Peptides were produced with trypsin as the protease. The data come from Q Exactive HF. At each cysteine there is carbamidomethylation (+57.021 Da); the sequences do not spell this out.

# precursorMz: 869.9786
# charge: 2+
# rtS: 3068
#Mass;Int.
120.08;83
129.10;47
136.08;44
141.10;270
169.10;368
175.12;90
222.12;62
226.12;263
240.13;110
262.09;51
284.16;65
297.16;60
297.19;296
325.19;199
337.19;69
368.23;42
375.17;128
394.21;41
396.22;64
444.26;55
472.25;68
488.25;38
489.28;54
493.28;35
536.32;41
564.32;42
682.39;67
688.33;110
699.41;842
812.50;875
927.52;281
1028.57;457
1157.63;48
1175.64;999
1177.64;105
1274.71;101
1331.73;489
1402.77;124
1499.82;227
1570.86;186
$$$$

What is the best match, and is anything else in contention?
APAPAGVFTDIPISNIR, 0.99

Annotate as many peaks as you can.
175.12: y1
489.28: y4
699.41: y6
812.50: y7
927.52: y8
1028.57: y9
1175.64: y10
1274.71: y11
1331.73: y12
1402.77: y13
1499.82: y14
1570.86: y15
169.10: b2
240.13: b3
337.19: b4
564.32: b7
472.25: y4-NH3
682.39: y6-NH3
1157.63: y10-H2O
222.12: b3-H2O
141.10: a2
536.32: a7
226.12: internal PAG
297.16: internal APAG
325.19: internal PAGV
394.21: internal PAPAG
493.28: internal PAPAGV
120.08: Imm-F

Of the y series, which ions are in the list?
y1, y4, y6, y7, y8, y9, y10, y11, y12, y13, y14 and y15.

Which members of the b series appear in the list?
b2, b3, b4 and b7.

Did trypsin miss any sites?
None were missed.